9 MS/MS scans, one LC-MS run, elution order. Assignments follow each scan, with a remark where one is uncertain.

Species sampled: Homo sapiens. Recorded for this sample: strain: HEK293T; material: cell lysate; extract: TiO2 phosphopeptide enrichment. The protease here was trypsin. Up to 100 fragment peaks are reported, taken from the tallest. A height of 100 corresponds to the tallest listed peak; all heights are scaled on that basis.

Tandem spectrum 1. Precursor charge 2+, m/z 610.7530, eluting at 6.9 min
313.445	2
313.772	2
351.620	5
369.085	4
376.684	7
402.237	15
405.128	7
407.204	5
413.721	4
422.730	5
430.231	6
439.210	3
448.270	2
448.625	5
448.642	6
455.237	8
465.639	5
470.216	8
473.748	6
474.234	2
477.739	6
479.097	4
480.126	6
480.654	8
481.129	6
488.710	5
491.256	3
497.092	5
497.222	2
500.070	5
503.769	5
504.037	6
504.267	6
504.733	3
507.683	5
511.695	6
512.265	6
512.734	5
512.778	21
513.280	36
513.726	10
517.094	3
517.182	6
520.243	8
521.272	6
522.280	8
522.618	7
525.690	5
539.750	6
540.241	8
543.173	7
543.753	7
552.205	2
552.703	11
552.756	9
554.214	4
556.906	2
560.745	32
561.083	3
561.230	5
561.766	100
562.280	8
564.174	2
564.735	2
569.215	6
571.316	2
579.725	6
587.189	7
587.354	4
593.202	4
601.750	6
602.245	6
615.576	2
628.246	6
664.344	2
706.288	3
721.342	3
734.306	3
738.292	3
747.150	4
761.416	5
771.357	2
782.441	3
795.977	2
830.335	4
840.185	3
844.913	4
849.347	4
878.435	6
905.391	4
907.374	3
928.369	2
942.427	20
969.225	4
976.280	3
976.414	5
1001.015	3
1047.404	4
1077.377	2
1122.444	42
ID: T[Phospho]PT[Phospho]SSGKPSAK
Posterior probability: 95%
Explained intensity: 27%
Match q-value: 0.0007
Taxon: Homo sapiens
Residues the ladder does not order: G6-K7, P8-K11
Labelled peaks:
| m/z | ion |
|---|---|
| 402.237 | y4 |
| 587.354 | y6 |
| 761.416 | y8 |
| 942.427 | y9 |
| 520.243 | y10^2+ |
| 422.730 | y9-98^2+ |
| 593.202 | b6-98 |
| 905.391 | b9-98 |
| 976.414 | b10-98 |
| 488.710 | b10-98^2+ |
| 561.766 | prec-98^2+ |
| 601.750 | prec-18^2+ |
| 602.245 | prec-17^2+ |

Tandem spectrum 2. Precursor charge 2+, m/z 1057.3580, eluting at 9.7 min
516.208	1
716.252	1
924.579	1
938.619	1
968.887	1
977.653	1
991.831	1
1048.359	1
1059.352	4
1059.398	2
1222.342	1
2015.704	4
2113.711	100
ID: DREDS[Phospho]PERC[Carbamidomethyl]SDS[Phospho]DEEK
Posterior probability: 35%
Other contenders: DREDS[Phospho]PERC[Carbamidomethyl]S[Phospho]DSDEEK - 25%
Same sequence; the site is what is uncertain.
Labelled peaks, taking the likeliest candidate:
| m/z | ion |
|---|---|
| 716.252 | y11^2+ |
| 516.208 | b4 |
| 1048.359 | prec-18^2+ |
| 2113.711 | prec |

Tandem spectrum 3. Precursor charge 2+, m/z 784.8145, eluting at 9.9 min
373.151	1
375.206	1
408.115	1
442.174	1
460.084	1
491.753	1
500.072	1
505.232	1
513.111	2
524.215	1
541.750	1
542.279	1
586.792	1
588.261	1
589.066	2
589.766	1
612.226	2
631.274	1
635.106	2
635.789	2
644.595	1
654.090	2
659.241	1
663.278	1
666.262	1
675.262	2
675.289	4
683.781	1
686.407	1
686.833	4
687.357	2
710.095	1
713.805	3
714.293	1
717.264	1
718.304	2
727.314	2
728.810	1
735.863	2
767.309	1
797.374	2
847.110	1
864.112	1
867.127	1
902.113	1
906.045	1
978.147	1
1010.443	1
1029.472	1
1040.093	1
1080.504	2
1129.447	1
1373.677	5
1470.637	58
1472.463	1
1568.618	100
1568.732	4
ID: AMSTSQS[Phospho]PTRS[Phospho]QK
Posterior probability: 35%
Other contenders: AMS[Phospho]TSQSPTRS[Phospho]QK - 20%; AMST[Phospho]SQSPTRS[Phospho]QK - 10%; AMSTS[Phospho]QSPTRS[Phospho]QK - 5%
Same sequence; the site is what is uncertain.
Labelled peaks, taking the likeliest candidate:
| m/z | ion |
|---|---|
| 442.174 | y3 |
| 683.781 | y11^2+ |
| 1080.504 | y9-98 |
| 675.262 | y11-17^2+ |
| 373.151 | b4-18 |
| 675.289 | b7-98 |
| 1029.472 | b10-98 |
| 1568.618 | prec |

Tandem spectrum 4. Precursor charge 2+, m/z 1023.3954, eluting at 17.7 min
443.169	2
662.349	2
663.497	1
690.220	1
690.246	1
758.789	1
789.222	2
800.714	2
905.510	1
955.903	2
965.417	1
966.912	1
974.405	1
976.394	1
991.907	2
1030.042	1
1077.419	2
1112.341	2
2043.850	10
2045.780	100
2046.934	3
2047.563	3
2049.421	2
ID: M[Oxidation]PC[Carbamidomethyl]ESS[Phospho]PPESADTPTSTR
Posterior probability: 35%
Other contenders: M[Oxidation]PC[Carbamidomethyl]ESSPPES[Phospho]ADTPTSTR - 10%; M[Oxidation]PC[Carbamidomethyl]ES[Phospho]SPPESADTPTSTR - 10%
Same sequence; the site is what is uncertain.
Labelled peaks, taking the likeliest candidate:
| m/z | ion |
|---|---|
| 662.349 | y6 |
| 690.220 | b6-98 |
| 974.405 | prec-98^2+ |
| 2045.780 | prec |

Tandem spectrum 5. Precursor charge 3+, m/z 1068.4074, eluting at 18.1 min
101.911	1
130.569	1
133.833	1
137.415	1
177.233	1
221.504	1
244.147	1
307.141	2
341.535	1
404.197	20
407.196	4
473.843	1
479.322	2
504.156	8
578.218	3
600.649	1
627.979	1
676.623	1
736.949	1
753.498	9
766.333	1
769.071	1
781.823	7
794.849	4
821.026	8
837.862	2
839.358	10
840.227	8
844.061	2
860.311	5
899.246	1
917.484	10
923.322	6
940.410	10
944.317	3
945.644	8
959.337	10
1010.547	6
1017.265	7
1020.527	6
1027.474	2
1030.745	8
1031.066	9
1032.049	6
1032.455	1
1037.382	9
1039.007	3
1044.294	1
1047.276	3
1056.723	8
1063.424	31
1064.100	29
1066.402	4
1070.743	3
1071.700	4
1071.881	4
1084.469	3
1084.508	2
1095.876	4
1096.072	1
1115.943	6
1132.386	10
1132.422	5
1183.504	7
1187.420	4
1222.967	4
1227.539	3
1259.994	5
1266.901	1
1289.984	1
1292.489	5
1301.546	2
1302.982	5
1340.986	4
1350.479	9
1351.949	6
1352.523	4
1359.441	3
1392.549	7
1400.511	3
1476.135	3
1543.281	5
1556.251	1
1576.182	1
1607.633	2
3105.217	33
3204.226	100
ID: HSSNSSSGPVSSSSATQSS[Phospho]SSDVDSDAT[Phospho]PC[Carbamidomethyl]K
Posterior probability: 10%
Other contenders: HSSNSSSGPVSSSSATQS[Phospho]SSSDVDSDAT[Phospho]PC[Carbamidomethyl]K - 10%; HSSNSSSGPVSSSSATQSSS[Phospho]SDVDSDAT[Phospho]PC[Carbamidomethyl]K - 10%
Same sequence; the site is what is uncertain.
Labelled peaks, taking the likeliest candidate:
| m/z | ion |
|---|---|
| 307.141 | y2 |
| 404.197 | y3 |
| 1187.420 | y10 |
| 1132.386 | y21^2+ |
| 940.410 | b10 |
| 794.849 | b17^2+ |
| 1066.402 | b22^2+ |
| 1115.943 | b23^2+ |
| 1400.511 | b28^2+ |
| 1183.504 | b13-18 |

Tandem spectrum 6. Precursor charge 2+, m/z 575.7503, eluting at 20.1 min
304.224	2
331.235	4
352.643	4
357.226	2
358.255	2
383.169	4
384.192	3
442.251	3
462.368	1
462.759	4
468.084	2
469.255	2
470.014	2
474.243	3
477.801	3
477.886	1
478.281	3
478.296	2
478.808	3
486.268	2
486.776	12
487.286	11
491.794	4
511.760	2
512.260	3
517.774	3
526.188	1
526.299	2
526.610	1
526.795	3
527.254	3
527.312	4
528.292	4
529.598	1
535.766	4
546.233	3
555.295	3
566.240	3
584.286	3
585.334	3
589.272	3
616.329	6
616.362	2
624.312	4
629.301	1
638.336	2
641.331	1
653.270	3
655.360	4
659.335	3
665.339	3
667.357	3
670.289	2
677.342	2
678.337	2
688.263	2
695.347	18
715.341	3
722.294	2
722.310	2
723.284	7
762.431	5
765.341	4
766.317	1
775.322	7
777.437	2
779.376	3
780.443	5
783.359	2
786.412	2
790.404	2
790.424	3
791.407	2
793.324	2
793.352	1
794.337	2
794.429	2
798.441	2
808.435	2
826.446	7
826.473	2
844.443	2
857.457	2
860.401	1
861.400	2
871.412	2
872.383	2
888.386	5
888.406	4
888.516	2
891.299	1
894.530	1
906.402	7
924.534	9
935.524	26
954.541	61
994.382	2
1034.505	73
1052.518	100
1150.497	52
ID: RLS[Phospho]ESS[Phospho]ALK
Posterior probability: 55%
Other contenders: RLSES[Phospho]S[Phospho]ALK - 35%
Same sequence; the site is what is uncertain.
Taxon: Homo sapiens
Labelled peaks, taking the likeliest candidate:
| m/z | ion |
|---|---|
| 331.235 | y3 |
| 994.382 | y8 |
| 566.240 | b4 |
| 653.270 | b5 |
| 891.299 | b7 |
| 487.286 | y5-98 |
| 616.329 | y6-98 |
| 555.295 | b5-98 |
| 722.294 | b6-98 |
| 793.324 | b7-98 |
| 906.402 | b8-98 |
| 1150.497 | prec |

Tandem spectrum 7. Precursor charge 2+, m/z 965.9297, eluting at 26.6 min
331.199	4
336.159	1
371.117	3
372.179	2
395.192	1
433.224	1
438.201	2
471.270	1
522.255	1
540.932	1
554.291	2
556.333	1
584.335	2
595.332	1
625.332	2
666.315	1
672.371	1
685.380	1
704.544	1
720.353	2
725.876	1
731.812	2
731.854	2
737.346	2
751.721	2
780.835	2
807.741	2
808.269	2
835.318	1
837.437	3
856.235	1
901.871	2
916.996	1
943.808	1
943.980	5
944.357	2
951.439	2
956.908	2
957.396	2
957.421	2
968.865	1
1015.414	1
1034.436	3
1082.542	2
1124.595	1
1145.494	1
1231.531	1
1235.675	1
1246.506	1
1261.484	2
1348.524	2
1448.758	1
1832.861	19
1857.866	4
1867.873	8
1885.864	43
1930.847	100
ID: IEEVLS[Phospho]PEGSPSKS[Phospho]PSK
Posterior probability: 50%
Other contenders: IEEVLS[Phospho]PEGS[Phospho]PSKSPSK - 20%; IEEVLS[Phospho]PEGSPS[Phospho]KSPSK - 15%
Same sequence; the site is what is uncertain.
Taxon: Homo sapiens
Labelled peaks, taking the likeliest candidate:
| m/z | ion |
|---|---|
| 331.199 | y3 |
| 372.179 | b3 |
| 584.335 | b5 |
| 1034.436 | b9 |
| 1082.542 | y11-98 |
| 556.333 | a5 |
| 956.908 | prec-18^2+ |
| 957.421 | prec-17^2+ |
| 1930.847 | prec |

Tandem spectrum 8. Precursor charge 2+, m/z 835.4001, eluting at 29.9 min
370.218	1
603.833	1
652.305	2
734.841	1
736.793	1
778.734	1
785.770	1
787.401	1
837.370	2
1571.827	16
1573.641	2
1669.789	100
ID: RVNS[Phospho]GDTEVGSSLLR
Posterior probability: 25%
Other contenders: RVNSGDT[Phospho]EVGSSLLR - 10%; RVNSGDTEVGSS[Phospho]LLR - 10%; RVNSGDTEVGS[Phospho]SLLR - 10%
Same sequence; the site is what is uncertain.
Labelled peaks, taking the likeliest candidate:
| m/z | ion |
|---|---|
| 370.218 | b3 |
| 1669.789 | prec |

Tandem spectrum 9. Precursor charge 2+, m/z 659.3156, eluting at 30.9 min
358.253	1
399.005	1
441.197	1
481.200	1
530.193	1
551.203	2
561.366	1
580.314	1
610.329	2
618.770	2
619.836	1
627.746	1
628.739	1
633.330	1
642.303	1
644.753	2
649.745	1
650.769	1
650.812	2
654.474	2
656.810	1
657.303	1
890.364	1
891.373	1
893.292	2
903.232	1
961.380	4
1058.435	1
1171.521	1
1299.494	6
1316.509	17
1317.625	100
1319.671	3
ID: REFEVY[Phospho]GPIK
Posterior probability: 90%
Explained intensity: 66%
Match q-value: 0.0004
Taxon: Homo sapiens
Residues the ladder does not order: R1-V5, Y6-G7
Labelled peaks:
| m/z | ion |
|---|---|
| 657.303 | y5 |
| 961.380 | b7 |
| 481.200 | b7^2+ |
| 1058.435 | b8 |
| 1171.521 | b9 |
| 610.329 | prec-98^2+ |
| 650.812 | prec-17^2+ |
| 1317.625 | prec |